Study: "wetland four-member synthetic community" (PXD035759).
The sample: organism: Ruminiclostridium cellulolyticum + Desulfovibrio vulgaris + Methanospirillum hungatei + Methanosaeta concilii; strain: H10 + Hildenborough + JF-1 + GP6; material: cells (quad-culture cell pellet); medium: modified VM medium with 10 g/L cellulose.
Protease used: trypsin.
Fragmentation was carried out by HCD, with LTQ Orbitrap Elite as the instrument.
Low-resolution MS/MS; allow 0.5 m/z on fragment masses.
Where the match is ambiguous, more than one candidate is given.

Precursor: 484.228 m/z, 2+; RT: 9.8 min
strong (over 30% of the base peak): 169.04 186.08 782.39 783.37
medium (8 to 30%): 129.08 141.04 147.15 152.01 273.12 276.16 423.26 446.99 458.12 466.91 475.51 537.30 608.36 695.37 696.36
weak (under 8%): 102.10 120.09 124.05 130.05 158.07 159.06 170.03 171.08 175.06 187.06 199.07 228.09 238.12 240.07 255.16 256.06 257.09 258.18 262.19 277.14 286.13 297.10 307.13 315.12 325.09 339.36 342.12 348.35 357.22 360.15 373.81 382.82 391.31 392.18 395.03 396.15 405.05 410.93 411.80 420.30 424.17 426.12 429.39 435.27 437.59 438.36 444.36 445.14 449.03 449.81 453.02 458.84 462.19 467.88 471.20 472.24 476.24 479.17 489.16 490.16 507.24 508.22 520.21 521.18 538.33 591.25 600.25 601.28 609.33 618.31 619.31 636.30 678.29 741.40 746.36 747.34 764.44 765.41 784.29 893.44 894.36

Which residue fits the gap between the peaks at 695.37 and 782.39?
Peak-to-peak difference 87.02; matches serine (S), residue mass 87.03.

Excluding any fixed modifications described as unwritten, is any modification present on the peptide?
Modifications to report: none.

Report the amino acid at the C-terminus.
K (lysine).

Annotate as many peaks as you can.
147.15 is y1+, 276.16 is y2+, 423.26 is y3+, 537.30 is y4+, 608.36 is y5+, 695.37 is y6+, 782.39 is y7+, 186.08 is b2+, 273.12 is b3+, 360.15 is b4+, 129.08 is y1-H2O+, 258.18 is y2-H2O+, 764.44 is y7-H2O+, 893.44 is y8-NH3+, 446.99 is y8-H2O++, 169.04 is b2-NH3+, 255.16 is b3-H2O+, 256.06 is b3-NH3+, 158.07 is a2+, 475.51 is precursor-H2O++, 424.17 is y3+ iso1, 538.33 is y4+ iso1, 609.33 is y5+ iso1, 696.36 is y6+ iso1, 783.37 is y7+ iso1, 894.36 is y8-NH3+ iso1

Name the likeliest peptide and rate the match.
GQSSANFEK (firm)

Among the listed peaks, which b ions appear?
b2, b3 and b4.

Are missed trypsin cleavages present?
None present.

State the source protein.
cellulase (Ccel_1101, B8HZW0, Ruminiclostridium cellulolyticum), residues 246 to 254.

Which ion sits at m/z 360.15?
The peak at m/z 360.15 comes from b4+, that is, the first 4 residues (GQSS), charge 1+.